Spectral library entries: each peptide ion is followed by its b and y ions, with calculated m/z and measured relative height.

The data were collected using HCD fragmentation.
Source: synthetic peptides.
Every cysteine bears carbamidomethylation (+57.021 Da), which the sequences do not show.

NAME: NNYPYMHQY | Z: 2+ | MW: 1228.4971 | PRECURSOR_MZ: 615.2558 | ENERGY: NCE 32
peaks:
Mz=1001.419 | abundance=160 | assignment=y7
Mz=838.355 | abundance=859 | assignment=y6
Mz=741.302 | abundance=180 | assignment=y5
Mz=578.239 | abundance=190 | assignment=y4
Mz=447.199 | abundance=480 | assignment=y3
Mz=419.681 | abundance=150 | assignment=y6^2
Mz=392.156 | abundance=350 | assignment=b3
Mz=310.140 | abundance=90 | assignment=y2
Mz=229.093 | abundance=999 | assignment=b2
Mz=182.081 | abundance=50 | assignment=y1

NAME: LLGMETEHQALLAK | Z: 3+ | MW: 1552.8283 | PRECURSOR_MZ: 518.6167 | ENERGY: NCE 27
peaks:
Mz=1110.525 | abundance=30 | assignment=b10
Mz=1010.563 | abundance=20 | assignment=y9
Mz=909.515 | abundance=10 | assignment=y8
Mz=780.473 | abundance=30 | assignment=y7
Mz=720.879 | abundance=240 | assignment=y13^2
Mz=664.337 | abundance=999 | assignment=y12^2
Mz=643.414 | abundance=10 | assignment=y6
Mz=635.827 | abundance=40 | assignment=y11^2
Mz=570.306 | abundance=60 | assignment=y10^2
Mz=515.355 | abundance=10 | assignment=y5
Mz=505.785 | abundance=30 | assignment=y9^2
Mz=331.234 | abundance=20 | assignment=y3
Mz=284.197 | abundance=10 | assignment=b3
Mz=227.175 | abundance=120 | assignment=b2
Mz=218.150 | abundance=40 | assignment=y2
Mz=147.113 | abundance=30 | assignment=y1

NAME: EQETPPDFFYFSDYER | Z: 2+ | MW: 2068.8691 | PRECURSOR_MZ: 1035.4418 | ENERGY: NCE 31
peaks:
Mz=1582.685 | abundance=230 | assignment=y12
Mz=1485.632 | abundance=120 | assignment=y11
Mz=1388.579 | abundance=30 | assignment=y10
Mz=1273.552 | abundance=120 | assignment=y9
Mz=1126.484 | abundance=110 | assignment=y8
Mz=979.416 | abundance=180 | assignment=y7
Mz=816.352 | abundance=120 | assignment=y6
Mz=791.846 | abundance=999 | assignment=y12^2
Mz=743.320 | abundance=50 | assignment=y11^2
Mz=669.284 | abundance=100 | assignment=y5
Mz=488.199 | abundance=30 | assignment=b4
Mz=467.225 | abundance=120 | assignment=y3
Mz=387.151 | abundance=40 | assignment=b3
Mz=258.108 | abundance=120 | assignment=b2
Mz=175.119 | abundance=80 | assignment=y1

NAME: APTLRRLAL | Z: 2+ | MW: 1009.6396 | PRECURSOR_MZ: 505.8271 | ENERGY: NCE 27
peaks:
Mz=539.330 | abundance=111 | assignment=b5
Mz=472.324 | abundance=222 | assignment=y4
Mz=470.309 | abundance=333 | assignment=y8^2
Mz=440.280 | abundance=999 | assignment=b8^2
Mz=421.782 | abundance=111 | assignment=y7^2
Mz=404.761 | abundance=222 | assignment=b7^2
Mz=348.219 | abundance=444 | assignment=b6^2
Mz=203.139 | abundance=222 | assignment=y2
Mz=169.097 | abundance=222 | assignment=b2
Mz=132.102 | abundance=222 | assignment=y1

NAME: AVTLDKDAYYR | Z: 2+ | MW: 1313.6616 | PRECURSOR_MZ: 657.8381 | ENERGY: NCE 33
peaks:
Mz=1144.563 | abundance=624 | assignment=y9
Mz=1043.516 | abundance=375 | assignment=y8
Mz=930.432 | abundance=983 | assignment=y7
Mz=815.405 | abundance=578 | assignment=y6
Mz=743.393 | abundance=47 | assignment=b7
Mz=687.310 | abundance=546 | assignment=y5
Mz=622.320 | abundance=203 | assignment=y10^2
Mz=572.785 | abundance=999 | assignment=y9^2
Mz=572.283 | abundance=593 | assignment=y4
Mz=522.261 | abundance=250 | assignment=y8^2
Mz=501.246 | abundance=109 | assignment=y3
Mz=500.271 | abundance=16 | assignment=b5
Mz=465.719 | abundance=187 | assignment=y7^2
Mz=408.206 | abundance=156 | assignment=y6^2
Mz=385.245 | abundance=16 | assignment=b4
Mz=338.182 | abundance=78 | assignment=y2
Mz=272.160 | abundance=500 | assignment=b3
Mz=175.119 | abundance=203 | assignment=y1
Mz=171.113 | abundance=578 | assignment=b2

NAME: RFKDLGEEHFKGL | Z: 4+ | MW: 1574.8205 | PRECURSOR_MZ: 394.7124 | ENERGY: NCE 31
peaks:
Mz=975.489 | abundance=30 | assignment=b8
Mz=916.452 | abundance=150 | assignment=y8
Mz=859.431 | abundance=20 | assignment=y7
Mz=846.447 | abundance=30 | assignment=b7
Mz=730.388 | abundance=70 | assignment=y6
Mz=717.404 | abundance=40 | assignment=b6
Mz=660.383 | abundance=30 | assignment=b5
Mz=630.312 | abundance=60 | assignment=b10^2
Mz=601.346 | abundance=130 | assignment=y5
Mz=572.785 | abundance=80 | assignment=y10^2
Mz=556.778 | abundance=200 | assignment=b9^2
Mz=547.299 | abundance=500 | assignment=b4
Mz=515.272 | abundance=200 | assignment=y9^2
Mz=488.248 | abundance=420 | assignment=b8^2
Mz=482.249 | abundance=100 | assignment=b12^3
Mz=464.287 | abundance=250 | assignment=y4
Mz=463.242 | abundance=100 | assignment=b11^3
Mz=458.730 | abundance=679 | assignment=y8^2
Mz=432.272 | abundance=290 | assignment=b3
Mz=430.219 | abundance=30 | assignment=y7^2
Mz=423.727 | abundance=80 | assignment=b7^2
Mz=371.521 | abundance=60 | assignment=b9^3
Mz=365.698 | abundance=120 | assignment=y6^2
Mz=359.206 | abundance=20 | assignment=b6^2
Mz=343.850 | abundance=20 | assignment=y9^3
Mz=317.218 | abundance=150 | assignment=y3
Mz=304.177 | abundance=480 | assignment=b2
Mz=301.176 | abundance=170 | assignment=y5^2
Mz=287.148 | abundance=30 | assignment=y7^3
Mz=274.153 | abundance=609 | assignment=b4^2
Mz=216.640 | abundance=20 | assignment=b3^2
Mz=201.120 | abundance=999 | assignment=y5^3
Mz=189.123 | abundance=180 | assignment=y2
Mz=132.102 | abundance=290 | assignment=y1

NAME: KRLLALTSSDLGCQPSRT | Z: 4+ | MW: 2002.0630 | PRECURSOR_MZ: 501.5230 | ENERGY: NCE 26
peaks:
Mz=805.362 | abundance=30 | assignment=y7
Mz=772.417 | abundance=50 | assignment=b14^2
Mz=748.341 | abundance=30 | assignment=y6
Mz=708.387 | abundance=140 | assignment=b13^2
Mz=695.493 | abundance=20 | assignment=b6
Mz=628.372 | abundance=410 | assignment=b12^2
Mz=599.861 | abundance=240 | assignment=b11^2
Mz=588.310 | abundance=180 | assignment=y5
Mz=543.319 | abundance=559 | assignment=b10^2
Mz=485.806 | abundance=10 | assignment=b9^2
Mz=472.594 | abundance=20 | assignment=b13^3
Mz=460.251 | abundance=999 | assignment=y4
Mz=419.250 | abundance=90 | assignment=b12^3
Mz=403.185 | abundance=10 | assignment=y7^2
Mz=400.243 | abundance=20 | assignment=b11^3
Mz=398.774 | abundance=10 | assignment=b7^2
Mz=374.674 | abundance=60 | assignment=y6^2
Mz=363.199 | abundance=40 | assignment=y3
Mz=348.250 | abundance=20 | assignment=b6^2
Mz=294.659 | abundance=10 | assignment=y5^2
Mz=276.167 | abundance=10 | assignment=y2
Mz=230.629 | abundance=160 | assignment=y4^2
Mz=120.066 | abundance=30 | assignment=y1

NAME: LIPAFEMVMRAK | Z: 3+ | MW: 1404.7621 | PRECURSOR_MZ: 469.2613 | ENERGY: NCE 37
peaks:
Mz=1082.549 | abundance=609 | assignment=y9
Mz=1011.511 | abundance=909 | assignment=y8
Mz=864.443 | abundance=819 | assignment=y7
Mz=735.400 | abundance=999 | assignment=y6
Mz=604.360 | abundance=699 | assignment=y5
Mz=590.304 | abundance=130 | assignment=y10^2
Mz=541.778 | abundance=90 | assignment=y9^2
Mz=505.292 | abundance=799 | assignment=y4
Mz=432.725 | abundance=40 | assignment=y7^2
Mz=374.251 | abundance=170 | assignment=y3
Mz=368.204 | abundance=50 | assignment=y6^2
Mz=302.684 | abundance=30 | assignment=y5^2
Mz=227.175 | abundance=260 | assignment=b2
Mz=218.150 | abundance=80 | assignment=y2
Mz=147.113 | abundance=100 | assignment=y1

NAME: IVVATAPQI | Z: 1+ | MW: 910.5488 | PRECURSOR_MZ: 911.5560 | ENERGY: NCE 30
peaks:
Mz=555.350 | abundance=50 | assignment=b6
Mz=484.313 | abundance=40 | assignment=b5
Mz=428.250 | abundance=100 | assignment=y4
Mz=383.265 | abundance=60 | assignment=b4
Mz=357.213 | abundance=999 | assignment=y3
Mz=312.228 | abundance=60 | assignment=b3
Mz=260.160 | abundance=100 | assignment=y2
Mz=213.160 | abundance=70 | assignment=b2

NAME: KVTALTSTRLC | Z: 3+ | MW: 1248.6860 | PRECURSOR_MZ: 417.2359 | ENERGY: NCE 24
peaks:
Mz=737.361 | abundance=340 | assignment=y6
Mz=636.313 | abundance=999 | assignment=y5
Mz=614.387 | abundance=90 | assignment=b6
Mz=549.281 | abundance=480 | assignment=y4
Mz=536.330 | abundance=50 | assignment=b10^2
Mz=513.340 | abundance=809 | assignment=b5
Mz=479.788 | abundance=110 | assignment=b9^2
Mz=448.234 | abundance=140 | assignment=y3
Mz=400.255 | abundance=619 | assignment=b4
Mz=369.184 | abundance=130 | assignment=y6^2
Mz=329.218 | abundance=30 | assignment=b3
Mz=318.660 | abundance=120 | assignment=y5^2
Mz=307.697 | abundance=80 | assignment=b6^2
Mz=292.133 | abundance=80 | assignment=y2
Mz=275.144 | abundance=20 | assignment=y4^2
Mz=257.173 | abundance=10 | assignment=b5^2
Mz=228.171 | abundance=20 | assignment=b2
Mz=179.048 | abundance=200 | assignment=y1

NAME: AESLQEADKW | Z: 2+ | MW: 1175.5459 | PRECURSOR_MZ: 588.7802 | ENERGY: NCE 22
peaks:
Mz=1105.516 | abundance=20 | assignment=y9
Mz=976.473 | abundance=999 | assignment=y8
Mz=972.463 | abundance=320 | assignment=b9
Mz=889.441 | abundance=200 | assignment=y7
Mz=844.368 | abundance=180 | assignment=b8
Mz=776.357 | abundance=519 | assignment=y6
Mz=729.341 | abundance=110 | assignment=b7
Mz=658.304 | abundance=140 | assignment=b6
Mz=648.299 | abundance=480 | assignment=y5
Mz=553.262 | abundance=80 | assignment=y9^2
Mz=529.262 | abundance=180 | assignment=b5
Mz=519.256 | abundance=260 | assignment=y4
Mz=488.740 | abundance=250 | assignment=y8^2
Mz=486.735 | abundance=30 | assignment=b9^2
Mz=448.219 | abundance=180 | assignment=y3
Mz=445.224 | abundance=30 | assignment=y7^2
Mz=401.203 | abundance=140 | assignment=b4
Mz=388.682 | abundance=60 | assignment=y6^2
Mz=333.192 | abundance=210 | assignment=y2
Mz=288.119 | abundance=310 | assignment=b3
Mz=205.097 | abundance=509 | assignment=y1
Mz=201.087 | abundance=829 | assignment=b2